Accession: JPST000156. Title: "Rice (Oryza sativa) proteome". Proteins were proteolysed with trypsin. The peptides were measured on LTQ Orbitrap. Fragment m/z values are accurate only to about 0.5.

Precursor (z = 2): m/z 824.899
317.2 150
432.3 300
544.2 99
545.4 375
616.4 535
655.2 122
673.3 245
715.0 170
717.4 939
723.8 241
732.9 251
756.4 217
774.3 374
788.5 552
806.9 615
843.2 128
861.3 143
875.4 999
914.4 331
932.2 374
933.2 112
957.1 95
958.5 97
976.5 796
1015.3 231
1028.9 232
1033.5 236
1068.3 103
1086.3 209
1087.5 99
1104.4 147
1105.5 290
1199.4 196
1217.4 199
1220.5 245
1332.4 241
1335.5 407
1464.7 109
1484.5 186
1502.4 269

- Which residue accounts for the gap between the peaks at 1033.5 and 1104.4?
  The interval measures 70.9 and matches alanine (A), residue mass 71.0.

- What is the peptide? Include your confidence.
  ALEDDETSATALDGLK
Estimated confidence: confident, 99%
Runners-up: none

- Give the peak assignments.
  y3 at 317.2; y4 at 432.3; b5 at 544.2; y5 at 545.4; y6 at 616.4; b6-H2O at 655.2; b6 at 673.3; y7 at 717.4; y14-H2O²⁺ at 723.8; y14²⁺ at 732.9; b7-H2O at 756.4; b7 at 774.3; y8 at 788.5; b8 at 861.3; y9 at 875.4; b9-H2O at 914.4; b9 at 932.2; b9 13C at 933.2; y10-H2O at 958.5; y10 at 976.5; b10 at 1033.5; b11 at 1104.4; y11 at 1105.5; y12 at 1220.5; y13 at 1335.5; y14 at 1464.7

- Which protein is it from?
  HEAT repeat, putative (Q53K35), residues 1971 to 1986 (not unique: other genes encoding it, 4).

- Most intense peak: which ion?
  m/z 875.4 is y9: the last 9 residues (SATALDGLK), charge 1+.

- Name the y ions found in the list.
  y3, y4, y5, y6, y7, y8, y9, y10, y11, y12, y13 and y14.